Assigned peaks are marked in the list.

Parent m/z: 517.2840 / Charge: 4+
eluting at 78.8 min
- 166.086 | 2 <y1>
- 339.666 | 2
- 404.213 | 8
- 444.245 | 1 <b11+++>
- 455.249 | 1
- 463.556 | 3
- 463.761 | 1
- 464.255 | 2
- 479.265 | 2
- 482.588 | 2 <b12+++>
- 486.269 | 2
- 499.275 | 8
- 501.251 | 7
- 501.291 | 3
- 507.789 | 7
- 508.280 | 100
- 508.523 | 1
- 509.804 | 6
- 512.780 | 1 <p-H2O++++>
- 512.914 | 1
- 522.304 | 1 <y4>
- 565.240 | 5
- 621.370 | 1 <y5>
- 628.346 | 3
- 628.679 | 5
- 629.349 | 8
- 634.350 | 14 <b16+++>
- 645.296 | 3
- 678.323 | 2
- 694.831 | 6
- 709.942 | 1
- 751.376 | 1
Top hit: RQRYLDLIANSDVRSIF
Estimated confidence: high, 90%
Not ruled out: none found
Elemental formula: C91H148N28O27
Error: +0.0 ppm
Bonds covered: 4 of 16
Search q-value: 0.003
Observed mass: 2065.107 Da
Order not fixed by the main ion series: R1-S11, R14-I16

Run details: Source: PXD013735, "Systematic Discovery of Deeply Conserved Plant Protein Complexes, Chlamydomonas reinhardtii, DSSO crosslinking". Species of origin: Chlamydomonas reinhardtii. Sample conditions: run type: fraction series; strain: UTEX 90; material: whole-cell native extract; treatment: DSSO crosslinking (0.5 mM, 1 hour); extract: size exclusion chromatography fraction of native extract; fraction: SEC fraction 15. Proteolysis was carried out with chymotrypsin. Instrument: Orbitrap Fusion Lumos; fragmentation: CID.